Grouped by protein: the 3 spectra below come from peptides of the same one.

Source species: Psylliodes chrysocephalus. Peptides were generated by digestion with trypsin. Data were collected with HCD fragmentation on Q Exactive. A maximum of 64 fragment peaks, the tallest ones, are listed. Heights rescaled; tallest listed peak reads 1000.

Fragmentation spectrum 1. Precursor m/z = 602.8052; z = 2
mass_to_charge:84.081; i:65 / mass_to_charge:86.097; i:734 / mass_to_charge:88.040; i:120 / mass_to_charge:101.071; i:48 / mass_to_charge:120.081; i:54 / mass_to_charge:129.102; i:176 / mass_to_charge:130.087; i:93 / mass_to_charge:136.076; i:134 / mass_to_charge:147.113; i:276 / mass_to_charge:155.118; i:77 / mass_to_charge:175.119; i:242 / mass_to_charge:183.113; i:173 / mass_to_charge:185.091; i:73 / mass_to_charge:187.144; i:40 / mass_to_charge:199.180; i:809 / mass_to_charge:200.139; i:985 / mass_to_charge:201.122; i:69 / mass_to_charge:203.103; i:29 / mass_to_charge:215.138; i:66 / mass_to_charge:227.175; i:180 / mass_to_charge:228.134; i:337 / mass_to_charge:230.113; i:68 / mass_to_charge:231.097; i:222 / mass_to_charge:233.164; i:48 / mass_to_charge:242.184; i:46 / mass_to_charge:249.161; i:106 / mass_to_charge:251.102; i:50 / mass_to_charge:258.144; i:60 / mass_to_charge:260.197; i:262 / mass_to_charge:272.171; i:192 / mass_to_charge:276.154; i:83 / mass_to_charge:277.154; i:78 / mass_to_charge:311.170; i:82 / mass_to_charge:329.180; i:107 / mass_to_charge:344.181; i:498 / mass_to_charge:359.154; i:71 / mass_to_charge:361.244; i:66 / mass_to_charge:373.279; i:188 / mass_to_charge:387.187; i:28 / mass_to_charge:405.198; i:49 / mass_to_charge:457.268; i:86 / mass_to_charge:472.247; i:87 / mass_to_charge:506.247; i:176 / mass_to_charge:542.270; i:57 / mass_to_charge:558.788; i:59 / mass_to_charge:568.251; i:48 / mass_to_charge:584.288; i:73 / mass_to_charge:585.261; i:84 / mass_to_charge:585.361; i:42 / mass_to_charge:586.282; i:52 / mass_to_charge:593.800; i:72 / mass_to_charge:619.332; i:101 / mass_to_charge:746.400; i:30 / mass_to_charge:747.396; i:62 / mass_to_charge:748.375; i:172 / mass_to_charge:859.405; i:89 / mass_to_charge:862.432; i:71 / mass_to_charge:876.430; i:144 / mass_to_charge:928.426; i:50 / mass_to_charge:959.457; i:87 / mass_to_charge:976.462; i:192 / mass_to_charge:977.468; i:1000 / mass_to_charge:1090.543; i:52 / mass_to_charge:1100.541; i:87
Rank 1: NLTQEITEEK
Probability: 99%
Assigned peaks: y1 = 147.113 | y2 = 276.154 | y3 = 405.198 | y4 = 506.247 | y5 = 619.332 | y6 = 748.375 | y7 = 876.430 | y8 = 977.468 | y9 = 1090.543 | b2 = 228.134 | b3 = 329.180 | b5 = 586.282 | y1-H2O = 129.102 | y1-NH3 = 130.087 | y2-H2O = 258.144 | y3-H2O = 387.187 | y7-NH3 = 859.405 | y8-H2O = 959.457 | b3-H2O = 311.170 | a2 = 200.139 | precursor-H2O^2 = 593.800 | LT-CO internal = 187.144 | TE-CO internal = 203.103 | LT internal = 215.138 | TQ internal = 230.113 | TE internal = 231.097 | EIT internal = 344.181 | TQE internal = 359.154 | imm. K-NH3 = 84.081 | imm. L/I = 86.097 | imm. Q = 101.071

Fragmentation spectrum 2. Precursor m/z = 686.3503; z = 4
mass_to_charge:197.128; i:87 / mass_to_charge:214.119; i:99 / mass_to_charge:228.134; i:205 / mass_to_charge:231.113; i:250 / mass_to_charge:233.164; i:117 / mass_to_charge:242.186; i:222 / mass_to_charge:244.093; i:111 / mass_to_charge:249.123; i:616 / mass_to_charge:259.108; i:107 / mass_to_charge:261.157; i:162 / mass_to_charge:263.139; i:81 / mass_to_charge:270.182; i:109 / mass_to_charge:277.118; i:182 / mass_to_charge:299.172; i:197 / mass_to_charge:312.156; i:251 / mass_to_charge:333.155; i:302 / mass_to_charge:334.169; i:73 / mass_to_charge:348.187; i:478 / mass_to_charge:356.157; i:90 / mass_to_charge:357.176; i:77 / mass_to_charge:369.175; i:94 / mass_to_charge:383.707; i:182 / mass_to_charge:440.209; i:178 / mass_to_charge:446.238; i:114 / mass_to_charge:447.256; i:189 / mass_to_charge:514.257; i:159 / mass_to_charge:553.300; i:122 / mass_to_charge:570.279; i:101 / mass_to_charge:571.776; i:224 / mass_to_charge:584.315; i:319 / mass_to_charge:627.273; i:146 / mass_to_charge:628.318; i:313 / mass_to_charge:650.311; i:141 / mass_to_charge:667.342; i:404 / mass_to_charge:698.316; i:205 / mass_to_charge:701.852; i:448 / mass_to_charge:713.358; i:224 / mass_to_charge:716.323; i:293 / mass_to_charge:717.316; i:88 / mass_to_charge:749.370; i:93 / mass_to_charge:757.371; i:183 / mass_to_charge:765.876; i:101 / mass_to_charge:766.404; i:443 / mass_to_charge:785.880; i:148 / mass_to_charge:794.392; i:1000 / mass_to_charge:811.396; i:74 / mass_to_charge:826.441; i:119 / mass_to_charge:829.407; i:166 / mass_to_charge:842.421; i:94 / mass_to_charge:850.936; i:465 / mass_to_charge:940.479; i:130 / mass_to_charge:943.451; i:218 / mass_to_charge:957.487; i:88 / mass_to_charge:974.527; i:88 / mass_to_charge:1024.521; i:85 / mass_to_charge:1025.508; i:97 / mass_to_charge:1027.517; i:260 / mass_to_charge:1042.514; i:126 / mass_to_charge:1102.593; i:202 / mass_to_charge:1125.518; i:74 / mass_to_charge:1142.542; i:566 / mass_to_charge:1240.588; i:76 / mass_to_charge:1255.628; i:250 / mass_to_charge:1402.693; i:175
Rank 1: EFPVDGALNVLGQFLDSNLEHVSNK
Probability: 99%
Assigned peaks: y2 = 261.157 | y3 = 348.187 | y4 = 447.256 | y5 = 584.315 | y6 = 713.358 | y7 = 826.441 | y8 = 940.479 | y9 = 1027.517 | y9^2 = 514.257 | y10 = 1142.542 | y10^2 = 571.776 | y11 = 1255.628 | y11^2 = 628.318 | y12 = 1402.693 | y12^2 = 701.852 | y13^2 = 765.876 | y14^2 = 794.392 | y15^2 = 850.936 | y17^2 = 957.487 | b2 = 277.118 | b7 = 716.323 | b8 = 829.407 | b9 = 943.451 | b10 = 1042.514 | y10-NH3 = 1125.518 | y14-NH3^2 = 785.880 | y15-NH3^2 = 842.421 | b2-H2O = 259.108 | b3-H2O = 356.157 | b6-H2O = 627.273 | b7-H2O = 698.316 | b8-H2O = 811.396 | a2 = 249.123 | PV internal = 197.128 | NV internal = 214.119 | LN internal = 228.134 | DGA internal = 244.093 | VLG internal = 270.182 | ALN internal = 299.172 | PVD internal = 312.156 | GQF internal = 333.155 | NLE internal = 357.176 | PVDG internal = 369.175 | LGQF internal = 446.238 | PVDGAL internal = 553.300

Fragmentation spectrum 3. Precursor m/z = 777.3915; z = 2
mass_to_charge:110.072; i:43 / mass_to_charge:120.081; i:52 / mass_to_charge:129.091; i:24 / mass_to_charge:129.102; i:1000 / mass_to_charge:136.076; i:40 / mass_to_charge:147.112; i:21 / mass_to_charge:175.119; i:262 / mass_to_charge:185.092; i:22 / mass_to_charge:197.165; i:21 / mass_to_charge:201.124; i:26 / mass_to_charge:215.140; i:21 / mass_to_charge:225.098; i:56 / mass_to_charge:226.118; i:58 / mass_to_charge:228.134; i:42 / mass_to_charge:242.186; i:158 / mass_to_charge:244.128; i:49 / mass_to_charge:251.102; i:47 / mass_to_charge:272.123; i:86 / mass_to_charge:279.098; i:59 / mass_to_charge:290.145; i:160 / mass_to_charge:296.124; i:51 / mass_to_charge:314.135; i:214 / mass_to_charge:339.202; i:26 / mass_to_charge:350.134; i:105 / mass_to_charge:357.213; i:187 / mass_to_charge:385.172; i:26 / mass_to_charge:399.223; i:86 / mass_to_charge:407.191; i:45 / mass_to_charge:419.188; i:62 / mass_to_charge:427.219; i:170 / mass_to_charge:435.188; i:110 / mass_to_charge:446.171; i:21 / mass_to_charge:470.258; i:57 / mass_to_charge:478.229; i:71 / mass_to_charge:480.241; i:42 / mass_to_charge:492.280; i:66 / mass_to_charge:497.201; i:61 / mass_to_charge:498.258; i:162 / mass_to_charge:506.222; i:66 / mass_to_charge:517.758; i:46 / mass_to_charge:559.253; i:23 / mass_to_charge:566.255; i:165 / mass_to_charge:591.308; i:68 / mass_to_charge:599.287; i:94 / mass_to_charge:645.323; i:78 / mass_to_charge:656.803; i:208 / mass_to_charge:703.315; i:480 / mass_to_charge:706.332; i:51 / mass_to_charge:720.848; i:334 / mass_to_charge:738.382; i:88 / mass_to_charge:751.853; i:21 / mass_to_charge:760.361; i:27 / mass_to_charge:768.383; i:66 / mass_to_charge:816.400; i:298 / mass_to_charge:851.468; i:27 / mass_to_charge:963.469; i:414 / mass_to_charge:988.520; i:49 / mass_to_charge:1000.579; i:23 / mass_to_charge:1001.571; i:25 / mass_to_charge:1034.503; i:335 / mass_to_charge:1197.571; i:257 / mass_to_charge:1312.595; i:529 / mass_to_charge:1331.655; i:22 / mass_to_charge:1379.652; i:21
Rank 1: IKDYAFIHFEDR
Probability: 99%
Assigned peaks: y1 = 175.119 | y2 = 290.145 | y3 = 419.188 | y4 = 566.255 | y5 = 703.315 | y6 = 816.400 | y7 = 963.469 | y8 = 1034.503 | y8^2 = 517.758 | y9 = 1197.571 | y9^2 = 599.287 | y10 = 1312.595 | y10^2 = 656.803 | y11^2 = 720.848 | b2 = 242.186 | b3 = 357.213 | b5 = 591.308 | b6 = 738.382 | b7 = 851.468 | b8 = 988.520 | b11 = 1379.652 | b3-H2O = 339.202 | precursor-H2O^2 = 768.383 | KD internal = 244.128 | DY-CO internal = 251.102 | DY internal = 279.098 | DYA internal = 350.134 | KDY internal = 407.191 | KDYA internal = 478.229 | DYAF internal = 497.201 | imm. H = 110.072 | imm. F = 120.081 | imm. Y = 136.076

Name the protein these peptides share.
RRM domain-containing protein (PSYICH_LOCUS1090, A0A9P0G2U8).

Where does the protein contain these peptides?
EFPVDGALNVLGQFLDSNLEHVSNK (65-89), NLTQEITEEK (348-357), IKDYAFIHFEDR (374-385).

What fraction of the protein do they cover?
47 of 651 residues covered (7%).